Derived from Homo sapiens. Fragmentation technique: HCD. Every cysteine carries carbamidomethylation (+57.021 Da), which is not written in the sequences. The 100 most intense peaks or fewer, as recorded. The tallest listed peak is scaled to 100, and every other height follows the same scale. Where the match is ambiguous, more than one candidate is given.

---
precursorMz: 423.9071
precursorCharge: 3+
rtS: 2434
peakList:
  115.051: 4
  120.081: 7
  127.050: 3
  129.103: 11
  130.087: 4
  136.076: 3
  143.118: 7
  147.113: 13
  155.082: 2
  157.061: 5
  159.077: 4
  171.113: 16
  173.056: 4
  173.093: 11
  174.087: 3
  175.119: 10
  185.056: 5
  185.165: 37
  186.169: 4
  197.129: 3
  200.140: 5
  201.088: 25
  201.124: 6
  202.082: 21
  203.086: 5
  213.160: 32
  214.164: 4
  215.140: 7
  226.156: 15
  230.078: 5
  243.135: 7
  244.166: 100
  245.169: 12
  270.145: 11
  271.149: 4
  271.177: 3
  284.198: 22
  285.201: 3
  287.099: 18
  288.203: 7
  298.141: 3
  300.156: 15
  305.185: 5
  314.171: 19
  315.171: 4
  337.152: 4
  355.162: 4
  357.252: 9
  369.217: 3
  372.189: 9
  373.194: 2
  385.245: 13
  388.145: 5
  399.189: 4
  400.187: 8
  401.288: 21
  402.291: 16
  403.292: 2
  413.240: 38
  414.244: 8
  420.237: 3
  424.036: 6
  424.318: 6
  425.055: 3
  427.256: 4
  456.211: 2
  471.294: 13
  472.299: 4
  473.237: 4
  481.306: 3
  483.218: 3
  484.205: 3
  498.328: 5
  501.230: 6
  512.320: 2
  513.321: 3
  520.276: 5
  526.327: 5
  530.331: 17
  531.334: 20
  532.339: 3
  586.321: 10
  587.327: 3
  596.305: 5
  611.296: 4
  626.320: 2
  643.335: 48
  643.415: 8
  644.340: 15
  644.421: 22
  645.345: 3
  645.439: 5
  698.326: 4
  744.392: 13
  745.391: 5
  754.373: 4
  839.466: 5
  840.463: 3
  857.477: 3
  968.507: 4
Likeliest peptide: IVAELTGDNIPK, probability 99%
Modified residues: none
Precursor error: +1.5 ppm
Bonds covered: 9 of 11
Protein: Neuroendocrine protein 7B2 (SCG5, P05408)
Residues: 94-105
Species: Homo sapiens
Observed mass: 1268.699 Da
Explained peaks:
y1-H2O: 129.10
y1-NH3: 130.09
internal VA-CO: 143.12
y1: 147.11
internal TG: 159.08
internal VA: 171.11
internal GD: 173.06
internal AE-CO: 173.09
a2: 185.17
a2 isotope: 186.17
internal LT-H2O: 197.13
internal AE: 201.09
internal DN-CO: 202.08
internal DN-CO isotope: 203.09
b2: 213.16
b2 isotope: 214.16
internal LT: 215.14
y2-H2O: 226.16
internal DN: 230.08
internal EL: 243.14
y2: 244.17
y2 isotope: 245.17
b3: 284.20
b3 isotope: 285.20
internal GDN: 287.10
internal VAE: 300.16
internal AEL: 314.17
y3: 357.25
a4: 385.25
internal TGDN: 388.15
b4: 413.24
b4 isotope: 414.24
y8-H2O++: 420.24
y4: 471.29
y4 isotope: 472.30
a5: 498.33
y10-H2O++: 520.28
b5: 526.33
y5: 586.32
y5 isotope: 587.33
y6-NH3: 626.32
y7: 744.39
y7 isotope: 745.39
y8-H2O: 839.47
y8-H2O isotope: 840.46
y8: 857.48
y9-H2O: 968.51